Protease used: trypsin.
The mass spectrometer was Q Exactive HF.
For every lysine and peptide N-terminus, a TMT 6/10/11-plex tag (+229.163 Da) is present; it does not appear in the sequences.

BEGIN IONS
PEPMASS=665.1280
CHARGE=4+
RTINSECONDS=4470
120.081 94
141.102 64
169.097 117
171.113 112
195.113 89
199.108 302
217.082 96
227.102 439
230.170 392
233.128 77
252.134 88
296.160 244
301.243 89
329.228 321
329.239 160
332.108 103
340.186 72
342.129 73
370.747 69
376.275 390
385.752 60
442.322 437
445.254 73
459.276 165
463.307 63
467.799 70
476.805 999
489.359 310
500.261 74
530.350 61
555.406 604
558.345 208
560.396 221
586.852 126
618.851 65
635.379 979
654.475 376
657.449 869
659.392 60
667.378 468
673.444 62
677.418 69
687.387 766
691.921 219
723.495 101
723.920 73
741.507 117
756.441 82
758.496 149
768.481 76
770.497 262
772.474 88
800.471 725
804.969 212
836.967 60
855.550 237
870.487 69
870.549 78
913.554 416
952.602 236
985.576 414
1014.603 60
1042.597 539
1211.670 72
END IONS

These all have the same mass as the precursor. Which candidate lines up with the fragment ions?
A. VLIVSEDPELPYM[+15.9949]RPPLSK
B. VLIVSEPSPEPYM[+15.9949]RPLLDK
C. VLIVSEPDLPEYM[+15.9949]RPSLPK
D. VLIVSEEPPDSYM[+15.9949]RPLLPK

(A)

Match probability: 99%
What each peak is: y1 (376.275) | y2 (463.307) | y4 (673.444) | y5 (770.497) | y5^2 (385.752) | y8^2 (618.851) | y9^2 (667.378) | y9^3 (445.254) | y10^2 (723.920) | y12^2 (836.967) | b1 (329.239) | b2 (442.322) | b3 (555.406) | b4 (654.475) | b5 (741.507) | b6 (870.549) | b7 (985.576) | b9 (1211.670) | y8-CH4SO^2 (586.852) | y9-CH4SO^2 (635.379) | y10-CH4SO^2 (691.921) | y12-CH4SO^2 (804.969) | b5-H2O (723.495) | a1 (301.243) | internal SED (332.108) | internal PEL (340.186) | internal EDP (342.129) | tag ion (230.170)
Looks chimeric with: TQVELLEPPTPALK [z=3] - b2 (459.276) | y2 (489.359) | b3 (558.345) | y3 (560.396) | y4 (657.449) | b4 (687.387) | y5 (758.496) | b5 (800.471) | y6 (855.550) | b6 (913.554) | y7 (952.602) | b7 (1042.597)